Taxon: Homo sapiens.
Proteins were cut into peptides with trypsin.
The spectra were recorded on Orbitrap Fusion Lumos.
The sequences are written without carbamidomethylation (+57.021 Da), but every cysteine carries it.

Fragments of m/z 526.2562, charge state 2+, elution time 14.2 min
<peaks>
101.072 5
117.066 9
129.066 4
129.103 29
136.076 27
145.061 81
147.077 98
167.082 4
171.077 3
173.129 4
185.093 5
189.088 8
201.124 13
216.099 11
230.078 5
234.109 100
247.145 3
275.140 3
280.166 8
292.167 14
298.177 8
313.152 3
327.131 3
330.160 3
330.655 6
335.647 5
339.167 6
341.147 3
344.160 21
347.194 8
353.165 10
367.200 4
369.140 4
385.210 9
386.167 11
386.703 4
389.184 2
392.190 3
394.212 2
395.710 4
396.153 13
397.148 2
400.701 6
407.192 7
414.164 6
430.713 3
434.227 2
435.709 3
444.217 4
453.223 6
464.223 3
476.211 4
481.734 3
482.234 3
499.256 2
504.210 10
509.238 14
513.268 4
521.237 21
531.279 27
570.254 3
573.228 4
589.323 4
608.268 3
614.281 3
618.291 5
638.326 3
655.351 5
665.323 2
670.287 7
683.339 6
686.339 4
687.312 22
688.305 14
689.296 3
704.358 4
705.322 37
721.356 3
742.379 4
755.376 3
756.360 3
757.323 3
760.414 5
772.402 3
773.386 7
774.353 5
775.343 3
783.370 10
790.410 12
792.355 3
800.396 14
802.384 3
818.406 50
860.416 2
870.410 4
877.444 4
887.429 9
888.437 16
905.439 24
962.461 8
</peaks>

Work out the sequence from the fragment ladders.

Precursor m/z = 526.2562, charge = 2+, neutral mass = 1050.498 Da.

From a start of water plus a proton (19.018), the y ions read from the C-terminal end:
y? 147.077: +128.059 = a gap that may be Q, or A + G (this step gives no order)
y? 234.109: +87.032 = S
y? 347.194: +113.085 = L/I
y? 434.227: +87.033 = S
y? 531.279: +97.052 = P
y? 888.437: +357.158 = a gap, not read here
How far from the last y ion to MH+? 163.07 = Y

From a start of one proton (1.007), the b ions read from the N-terminal end:
b2 292.167: +291.160 = a gap that may be K + Y (this step gives no order)
b3 407.192: +115.025 = D
b4 521.237: +114.045 = N
b5 618.291: +97.054 = P
b6 705.322: +87.031 = S
b7 818.406: +113.084 = L/I
b8 905.439: +87.033 = S
b9 962.461: +57.022 = G
Last b ion to MH+ minus water: 71.03 = A

Joining the ladders at b 292.167 and y 888.437: 128.09 = K

The peptide in the match is YKDNPSISGA, at 1050.498 Da by calculation. Caveat: nothing in these steps tells L from I.

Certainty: 99%
What each peak is: 117.066 internal SG-CO; 129.066 y2-H2O; 136.076 Y immonium; 145.061 internal SG; 147.077 y2; 167.082 internal PS-H2O; 173.129 internal SI-CO; 185.093 internal PS; 201.124 internal SI; 216.099 y3-H2O; 230.078 internal DN; 234.109 y3; 275.140 b2-NH3; 280.166 internal PSI-H2O; 292.167 b2; 298.177 internal PSI; 327.131 internal DNP; 344.160 b6-H2O²⁺; 347.194 y4; 353.165 b6²⁺; 385.210 internal PSIS; 389.184 b3-H2O; 400.701 b7-H2O²⁺; 407.192 b3; 414.164 internal DNPS; 434.227 y5; 444.217 b8-H2O²⁺; 453.223 b8²⁺; 481.734 b9²⁺; 482.234 b9²⁺+i; 504.210 b4-NH3; 513.268 y6-H2O; 521.237 b4; 531.279 y6; 618.291 b5; 687.312 b6-H2O; 705.322 b6; 790.410 a7; 800.396 b7-H2O; 818.406 b7; 877.444 a8; 887.429 b8-H2O; 888.437 y9; 905.439 b8; 962.461 b9